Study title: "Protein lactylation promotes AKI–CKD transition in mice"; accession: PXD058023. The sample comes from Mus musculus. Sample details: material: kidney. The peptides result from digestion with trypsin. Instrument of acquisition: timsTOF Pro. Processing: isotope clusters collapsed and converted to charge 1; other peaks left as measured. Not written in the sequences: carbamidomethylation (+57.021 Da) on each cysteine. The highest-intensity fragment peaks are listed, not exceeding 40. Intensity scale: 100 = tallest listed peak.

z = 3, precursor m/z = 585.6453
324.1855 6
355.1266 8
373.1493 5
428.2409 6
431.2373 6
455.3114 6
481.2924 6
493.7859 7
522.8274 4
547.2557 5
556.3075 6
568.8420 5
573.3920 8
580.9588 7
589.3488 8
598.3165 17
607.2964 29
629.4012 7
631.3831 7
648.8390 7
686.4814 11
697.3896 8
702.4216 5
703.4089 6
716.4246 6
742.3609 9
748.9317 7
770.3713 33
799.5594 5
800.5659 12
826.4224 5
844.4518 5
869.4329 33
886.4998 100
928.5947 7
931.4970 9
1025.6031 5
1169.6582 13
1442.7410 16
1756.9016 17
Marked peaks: 631.3831 is y4, 702.4216 is y5, 886.4998 is y7, 607.2964 is b6, 770.3713 is b7, 869.4329 is b8
Assignment: HAGPPFYVPSAELK[+86.0368]R (confidence 40%); something else (confidence 60%)